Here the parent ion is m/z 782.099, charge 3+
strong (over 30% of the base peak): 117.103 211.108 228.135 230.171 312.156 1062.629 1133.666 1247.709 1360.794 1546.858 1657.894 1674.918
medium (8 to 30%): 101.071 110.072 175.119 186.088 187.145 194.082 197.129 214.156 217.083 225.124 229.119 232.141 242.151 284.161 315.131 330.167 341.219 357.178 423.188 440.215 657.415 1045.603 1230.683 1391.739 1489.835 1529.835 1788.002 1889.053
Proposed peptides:
#1 VQLDTIQGELNAPTQFK[TMT6plex]GR (prob. 99%)
Mods: a TMT 6/10/11-plex tag on K17; Molecular formula: C100[13C]4H171N28[15N]O32; Cleavages seen: 13 of 18; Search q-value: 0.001; Measured neutral mass: 2343.275 Da; Stretches of unproven order: V1-Q2, P13-K17
Identified fragments:
  175.119 y1
  232.141 y2
  1062.629 y7
  1133.666 y8
  1247.709 y9
  1360.794 y10
  1489.835 y11
  1546.858 y12
  1674.918 y13
  1788.002 y14
  1889.053 y15
  228.135 b2
  341.219 b3
  1045.603 y7-NH3
  1230.683 y9-NH3
  1529.835 y12-NH3
  1657.894 y13-NH3
  211.108 b2-NH3
  186.088 internal QG
  214.156 internal QL-CO
  217.083 internal DT
  229.119 internal LD
  242.151 internal QL
  312.156 internal LDT-H2O
  315.131 internal QGE
  330.167 internal LDT
  357.178 internal QLD
  101.071 immonium Q
  230.171 intact tag

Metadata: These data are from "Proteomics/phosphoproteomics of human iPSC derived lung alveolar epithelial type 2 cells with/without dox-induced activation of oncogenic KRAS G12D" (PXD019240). Sample origin: Homo sapiens. Sample details: strain: iPSC line with NKX2-1 GFP and SFTPC tdTomato reporters; material: iPSC-derived alveolar epithelial type 2 cells; genotype: doxycycline-inducible KRAS G12D in AAVS1; extract: whole proteome; tmt mix: doxycycline vs vehicle. enzyme=trypsin. The peptides were measured on Q Exactive HF-X. Charge deconvolution was applied to those fragments whose charge was readable.